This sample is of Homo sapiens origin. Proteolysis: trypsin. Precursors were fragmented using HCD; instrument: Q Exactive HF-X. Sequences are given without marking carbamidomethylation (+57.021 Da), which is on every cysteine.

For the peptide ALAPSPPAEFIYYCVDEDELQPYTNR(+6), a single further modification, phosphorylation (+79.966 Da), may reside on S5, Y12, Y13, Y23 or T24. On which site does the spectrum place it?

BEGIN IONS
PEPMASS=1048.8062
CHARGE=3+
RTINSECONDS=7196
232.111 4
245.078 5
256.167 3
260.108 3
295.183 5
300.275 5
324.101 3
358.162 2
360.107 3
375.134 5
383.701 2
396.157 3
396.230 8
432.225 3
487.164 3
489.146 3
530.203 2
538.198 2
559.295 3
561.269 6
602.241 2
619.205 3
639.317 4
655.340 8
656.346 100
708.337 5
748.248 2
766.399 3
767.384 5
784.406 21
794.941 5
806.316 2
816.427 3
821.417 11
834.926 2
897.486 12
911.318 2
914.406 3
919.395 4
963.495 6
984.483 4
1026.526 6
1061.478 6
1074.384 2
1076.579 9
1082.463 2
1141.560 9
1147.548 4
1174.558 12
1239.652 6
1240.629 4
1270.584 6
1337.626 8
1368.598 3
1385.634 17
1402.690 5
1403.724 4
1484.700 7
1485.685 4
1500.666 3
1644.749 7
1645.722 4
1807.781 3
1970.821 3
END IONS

There is a fit between b9 at 914.406, b10 at 1061.478 and b11 at 1174.558 and S5, and none between b9 at 914.406, b10 at 1061.478 and b11 at 1174.558 and Y12. With the modification on S5 there is a fit to b10 at 1061.478, b11 at 1174.558 and b12 at 1337.626; with it on Y13 there is not. Modification at S5 explains y5 at 656.346, y6 at 784.406 and y11 at 1385.634; modification at Y23 does not. Modification site S5, peptide ALAPS(ph)PPAEFIYYCVDEDELQPYTNR(+6).

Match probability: 99%
Labelled peaks: 295.183 = y2 | 396.230 = y3 | 559.295 = y4 | 656.346 = y5 | 784.406 = y6 | 897.486 = y7 | 1026.526 = y8 | 1141.560 = y9 | 1270.584 = y10 | 1385.634 = y11 | 1484.700 = y12 | 1644.749 = y13 | 1807.781 = y14 | 256.167 = b3 | 914.406 = b9 | 1061.478 = b10 | 1174.558 = b11 | 1337.626 = b12 | 1500.666 = b13 | 639.317 = y5-17 | 766.399 = y6-18 | 767.384 = y6-17 | 383.701 = y6-18^2+ | 1368.598 = y11-17 | 816.427 = b9-98 | 963.495 = b10-98 | 1076.579 = b11-98 | 1239.652 = b12-98 | 1402.690 = b13-98 | 232.111 = int CV-28 | 245.078 = int DE | 260.108 = int CV | 324.101 = int YC | 358.162 = int DEL | 360.107 = int DED | 375.134 = int CVD | 487.164 = int YYC | 489.146 = int DEDE | 530.203 = int PS(ph)PPA | 538.198 = int YCVD